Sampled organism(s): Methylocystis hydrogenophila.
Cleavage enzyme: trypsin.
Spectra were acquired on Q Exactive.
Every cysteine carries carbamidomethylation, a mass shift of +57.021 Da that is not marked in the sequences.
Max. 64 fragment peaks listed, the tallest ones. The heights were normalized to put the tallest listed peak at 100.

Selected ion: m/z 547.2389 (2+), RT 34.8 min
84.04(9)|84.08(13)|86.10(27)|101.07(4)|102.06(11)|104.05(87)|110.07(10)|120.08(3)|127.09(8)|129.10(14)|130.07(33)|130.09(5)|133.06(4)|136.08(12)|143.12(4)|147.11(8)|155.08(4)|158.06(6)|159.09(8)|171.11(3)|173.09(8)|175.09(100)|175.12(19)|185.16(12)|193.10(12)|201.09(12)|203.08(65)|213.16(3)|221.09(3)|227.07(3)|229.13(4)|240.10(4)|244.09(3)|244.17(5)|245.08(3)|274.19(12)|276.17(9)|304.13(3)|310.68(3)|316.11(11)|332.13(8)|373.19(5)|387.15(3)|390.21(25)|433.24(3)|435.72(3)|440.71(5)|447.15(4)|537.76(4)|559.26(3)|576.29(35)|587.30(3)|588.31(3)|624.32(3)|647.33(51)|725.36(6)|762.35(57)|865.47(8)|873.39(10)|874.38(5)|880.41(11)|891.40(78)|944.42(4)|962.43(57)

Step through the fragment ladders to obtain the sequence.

Neutral mass 1092.463 Da (precursor m/z 547.2389, 2+).

y-ion ladder, read starting at the C-terminus, from H2O plus a proton (19.018):
y1 175.12: +156.10 = R
y2 276.17: +101.05 = T
y3 390.21: +114.04 = N
y4 576.29: +186.08 = W
y5 647.33: +71.04 = A
y6 762.35: +115.02 = D
y7 891.40: +129.05 = E
y8 962.43: +71.03 = A
Mass difference, last y ion to MH+: 131.04 = M

For the b series, read from the N-terminus and start from a proton (1.007):
b2 203.08: +202.07 = a gap that could be A + M, or D + S
b3 332.13: +129.05 = E
b4 447.15: +115.02 = D

The peptide that matches is MAEDAWNTR, with a calculated mass of 1092.466 Da.

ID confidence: 99%
Fragment assignments: 84.04 Imm-E-H2O, 102.06 Imm-E, 104.05 Imm-M, 159.09 Imm-W, 173.09 int(AE-CO), 175.09 a(2), 175.12 y(1), 201.09 int(AE), 203.08 b(2), 227.07 int(ED-H2O), 245.08 int(ED), 276.17 y(2), 304.13 a(3), 316.11 int(AED), 332.13 b(3), 387.15 int(AEDA), 390.21 y(3), 447.15 b(4), 559.26 y(4)-NH3, 576.29 y(4), 647.33 y(5), 762.35 y(6), 873.39 y(7)-H2O, 891.40 y(7), 944.42 y(8)-H2O, 962.43 y(8)